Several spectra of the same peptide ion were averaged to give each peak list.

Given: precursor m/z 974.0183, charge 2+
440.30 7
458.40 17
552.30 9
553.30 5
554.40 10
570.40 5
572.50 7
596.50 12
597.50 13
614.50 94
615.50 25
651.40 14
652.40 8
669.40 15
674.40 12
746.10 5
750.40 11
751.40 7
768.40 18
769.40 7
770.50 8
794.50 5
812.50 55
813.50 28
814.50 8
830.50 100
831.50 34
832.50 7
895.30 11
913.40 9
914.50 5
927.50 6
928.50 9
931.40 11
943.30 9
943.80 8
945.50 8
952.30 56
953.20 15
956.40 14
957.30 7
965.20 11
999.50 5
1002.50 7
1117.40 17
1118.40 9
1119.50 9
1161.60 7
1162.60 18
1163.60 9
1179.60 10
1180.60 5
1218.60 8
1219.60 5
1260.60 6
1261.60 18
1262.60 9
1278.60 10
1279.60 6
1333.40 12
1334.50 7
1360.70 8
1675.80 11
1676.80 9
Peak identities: b5-NH3 (440.30); b6-H2O (552.30); b6 (570.40); y5 (614.50); y5 iso1 (615.50); b7-H2O (651.40); b7 (669.40); y13++ (746.10); b8-H2O (750.40); b8 (768.40); b8 iso1 (769.40); y7-H2O (812.50); y7-H2O iso1 (813.50); y7 (830.50); y7 iso1 (831.50); y16++ (895.30); b9-H2O (913.40); y8-H2O (927.50); y8-NH3 (928.50); b9 (931.40); y8 (945.50); precursor-H2O++ (965.20); y9-NH3 (999.50); b10 (1002.50); b11 (1117.40); b11 iso1 (1118.40); y10-H2O (1161.60); y10 (1179.60); y10 iso1 (1180.60); b12 (1218.60); b12 iso1 (1219.60); y11-H2O (1260.60); y11-NH3 (1261.60); y11-NH3 iso1 (1262.60); y11 (1278.60); y11 iso1 (1279.60); b13 (1333.40); b13 iso1 (1334.50); y12-NH3 (1360.70); b16 (1675.80); b16 iso1 (1676.80)
Matches: {"TGGLQLVVYADTDSVRPR": "99%"}
Modified residues: none
From protein: Vitellogenin-2 (VTG2, P02845)
Organism: Gallus gallus
Stretches of unproven order: T1-G2, G3-Q5, S14-R16, P17-R18

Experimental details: Sample organism: Gallus gallus. MS2 fragmentation method: CID. Fragments were measured at unit resolution, so match them within 0.5 m/z.